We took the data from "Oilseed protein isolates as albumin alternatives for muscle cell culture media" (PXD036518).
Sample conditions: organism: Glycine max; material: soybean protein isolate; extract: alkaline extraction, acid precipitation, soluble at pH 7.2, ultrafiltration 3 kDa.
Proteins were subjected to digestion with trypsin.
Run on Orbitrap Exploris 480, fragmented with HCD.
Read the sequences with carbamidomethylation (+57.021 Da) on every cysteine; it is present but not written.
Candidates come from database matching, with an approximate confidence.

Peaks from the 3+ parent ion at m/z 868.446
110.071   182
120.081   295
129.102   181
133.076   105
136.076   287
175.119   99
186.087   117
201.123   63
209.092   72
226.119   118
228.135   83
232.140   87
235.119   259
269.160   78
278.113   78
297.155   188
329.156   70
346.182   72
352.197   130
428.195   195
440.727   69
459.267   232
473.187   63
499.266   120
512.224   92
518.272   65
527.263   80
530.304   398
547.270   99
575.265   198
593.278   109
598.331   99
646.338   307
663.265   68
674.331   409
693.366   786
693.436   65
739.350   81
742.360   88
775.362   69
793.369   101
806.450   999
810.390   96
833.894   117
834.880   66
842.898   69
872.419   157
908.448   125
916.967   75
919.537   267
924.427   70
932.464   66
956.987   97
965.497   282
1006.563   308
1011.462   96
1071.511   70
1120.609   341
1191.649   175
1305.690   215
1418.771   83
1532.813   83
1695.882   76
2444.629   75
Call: KN(-nh3)AMFVPHYNLNANSIIYALNGR, probability 75% / none of these, probability 25%
What each peak is:
110.071   182 "imm. H"
120.081   295 "imm. F"
129.102   181 "none"
133.076   105 "none"
136.076   287 "imm. Y"
175.119   99 "y1"
186.087   117 "NA internal"
201.123   63 "SI internal"
209.092   72 "b2-NH3"
226.119   118 "b2"
228.135   83 "NL internal"
232.140   87 "y2"
235.119   259 "PH internal"
269.160   78 "a3"
278.113   78 "YN internal"
297.155   188 "b3"
329.156   70 "y3-NH3"
346.182   72 "y3"
352.197   130 "none"
428.195   195 "b4"
440.727   69 "none"
459.267   232 "y4"
473.187   63 "none"
499.266   120 "none"
512.224   92 "PHYN internal"
518.272   65 "none"
527.263   80 "none"
530.304   398 "y5"
547.270   99 "a5"
575.265   198 "b5"
593.278   109 "b10^2+"
598.331   99 "none"
646.338   307 "a6"
663.265   68 "none"
674.331   409 "b6"
693.366   786 "y6"
693.436   65 "none"
739.350   81 "PHYNLN internal"
742.360   88 "b13^2+"
775.362   69 "none"
793.369   101 "none"
806.450   999 "y7"
810.390   96 "none"
833.894   117 "b15-H2O^2+"
834.880   66 "none"
842.898   69 "b15^2+"
872.419   157 "none"
908.448   125 "b8"
916.967   75 "y16^2+"
919.537   267 "y8"
924.427   70 "none"
932.464   66 "none"
956.987   97 "y17-NH3^2+"
965.497   282 "y17^2+"
1006.563   308 "y9"
1011.462   96 "none"
1071.511   70 "b9"
1120.609   341 "y10"
1191.649   175 "y11"
1305.690   215 "y12"
1418.771   83 "y13"
1532.813   83 "y14"
1695.882   76 "y15"
2444.629   75 "none"